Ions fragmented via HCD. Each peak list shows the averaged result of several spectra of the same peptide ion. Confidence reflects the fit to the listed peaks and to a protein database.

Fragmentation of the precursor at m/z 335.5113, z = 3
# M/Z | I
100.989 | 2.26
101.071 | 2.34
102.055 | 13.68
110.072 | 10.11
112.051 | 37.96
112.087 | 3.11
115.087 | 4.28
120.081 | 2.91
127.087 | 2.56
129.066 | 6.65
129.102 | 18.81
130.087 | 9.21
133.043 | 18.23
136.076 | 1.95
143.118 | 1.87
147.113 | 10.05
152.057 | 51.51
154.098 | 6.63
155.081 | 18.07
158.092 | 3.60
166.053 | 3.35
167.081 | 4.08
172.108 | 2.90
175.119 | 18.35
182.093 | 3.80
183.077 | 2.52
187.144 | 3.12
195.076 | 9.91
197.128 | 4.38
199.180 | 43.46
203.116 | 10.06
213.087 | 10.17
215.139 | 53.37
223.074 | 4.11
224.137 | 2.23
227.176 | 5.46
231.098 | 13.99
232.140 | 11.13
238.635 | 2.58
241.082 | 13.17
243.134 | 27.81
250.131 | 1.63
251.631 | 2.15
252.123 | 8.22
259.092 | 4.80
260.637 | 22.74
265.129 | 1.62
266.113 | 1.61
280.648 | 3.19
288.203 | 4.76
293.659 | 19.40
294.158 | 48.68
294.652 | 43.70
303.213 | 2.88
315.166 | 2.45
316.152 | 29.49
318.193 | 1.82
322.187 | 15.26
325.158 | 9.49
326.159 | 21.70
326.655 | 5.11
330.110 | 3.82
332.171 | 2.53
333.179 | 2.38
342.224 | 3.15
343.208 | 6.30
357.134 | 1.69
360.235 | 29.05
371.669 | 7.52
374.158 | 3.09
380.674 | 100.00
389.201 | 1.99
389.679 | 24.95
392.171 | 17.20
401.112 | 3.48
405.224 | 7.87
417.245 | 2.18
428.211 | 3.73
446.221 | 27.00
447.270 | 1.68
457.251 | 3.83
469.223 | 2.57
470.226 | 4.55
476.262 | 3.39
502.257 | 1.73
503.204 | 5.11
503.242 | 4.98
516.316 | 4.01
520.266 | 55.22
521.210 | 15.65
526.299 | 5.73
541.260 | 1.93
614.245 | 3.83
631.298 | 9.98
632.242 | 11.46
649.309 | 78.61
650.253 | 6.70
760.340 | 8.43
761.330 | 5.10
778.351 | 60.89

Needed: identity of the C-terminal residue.
Lysine, symbol K.

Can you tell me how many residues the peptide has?
A total of 8 residues.

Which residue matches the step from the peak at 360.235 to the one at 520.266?
The match is cysteine (C) with carbamidomethylation: gap 160.031, residue mass 160.031.

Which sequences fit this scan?
IIEEC[Carbamidomethyl]GRK, probability 0.99

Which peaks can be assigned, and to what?
- 102.06: imm(E)
- 112.09: imm(R-NH3)
- 129.10: y1-H2O
- 130.09: y1-NH3
- 133.04: imm(C(cam))
- 147.11: y1
- 172.11: y3-NH3++
- 199.18: a2
- 215.14: int IE-CO
- 227.18: b2
- 231.10: int EE-CO
- 241.08: int EE-H2O
- 243.13: int IE
- 252.12: y4-NH3++
- 259.09: int EE
- 260.64: y4++
- 303.21: y2
- 316.15: y5-H2O++
- 325.16: y5++
- 342.22: y3-H2O
- 343.21: y3-NH3
- 360.24: y3
- 374.16: int C[Carbamidomethyl]GR
- 380.67: y6-H2O++
- 389.68: y6++
- 446.22: y7++
- 502.26: y4-H2O
- 503.20: int EC[Carbamidomethyl]GR
- 503.24: y4-NH3
- 520.27: y4
- 631.30: y5-H2O
- 649.31: y5
- 760.34: y6-H2O
- 761.33: y6-NH3
- 778.35: y6

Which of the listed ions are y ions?
y1, y2, y3, y4, y5, y6 and y7.

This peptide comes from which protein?
Uncharacterized oxidoreductase YghA (yghA, P0AG84), residues 94 to 101.